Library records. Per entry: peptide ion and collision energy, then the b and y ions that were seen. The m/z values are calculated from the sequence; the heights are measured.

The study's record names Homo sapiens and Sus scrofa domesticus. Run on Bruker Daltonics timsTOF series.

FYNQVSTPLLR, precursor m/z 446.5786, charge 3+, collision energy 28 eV
288.203 34 y(2)
311.139 57 b(2)
401.287 24 y(3)
425.182 39 b(3)
498.340 100 y(4)
553.241 27 b(4)
599.388 46 y(5)
686.420 53 y(6)
785.488 19 y(7)
913.547 24 y(8)

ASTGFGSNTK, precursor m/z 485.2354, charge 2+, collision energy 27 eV
248.160 65 y(2)
362.203 39 y(3)
449.235 26 y(4)
506.257 100 y(5)
653.325 53 y(6)
710.347 95 y(7)
811.394 41 y(8)
898.427 27 y(9)

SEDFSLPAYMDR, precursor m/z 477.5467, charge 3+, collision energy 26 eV
376.673 82 y(6)^2+
421.186 100 y(3)
479.177 52 b(4)
566.209 71 b(5)
584.250 71 y(4)
655.287 90 y(5)
752.340 61 y(6)

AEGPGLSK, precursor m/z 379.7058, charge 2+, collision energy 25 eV
234.145 12 y(2)
404.250 46 y(4)
501.303 34 y(5)
525.267 48 b(6)
558.325 100 y(6)
687.367 44 y(7)

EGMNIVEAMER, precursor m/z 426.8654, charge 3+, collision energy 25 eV
432.155 59 b(4)
435.202 56 y(3)
506.239 36 y(4)
545.239 40 b(5)
635.282 100 y(5)
734.350 57 y(6)

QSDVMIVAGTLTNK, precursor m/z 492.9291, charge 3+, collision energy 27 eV
261.156 89 y(2)
331.125 43 b(3)
362.203 70 y(3)
402.235 74 y(8)^2+
430.193 80 b(4)
475.287 62 y(4)
561.234 37 b(5)
576.335 43 y(5)
633.357 100 y(6)
674.318 39 b(6)
704.394 74 y(7)
803.462 29 y(8)
916.546 14 y(9)

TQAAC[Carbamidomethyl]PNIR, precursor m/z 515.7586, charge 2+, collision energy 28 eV
301.151 27 b(3)
372.188 21 b(4)
499.299 2 y(4)
659.329 33 y(5)
730.366 18 y(6)
801.404 100 y(7)
929.462 13 y(8)

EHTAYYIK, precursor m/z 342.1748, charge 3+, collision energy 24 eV
260.197 52 y(2)
267.109 54 b(2)
368.156 66 b(3)
423.260 100 y(3)
439.194 65 b(4)
586.324 64 y(4)
602.257 72 b(5)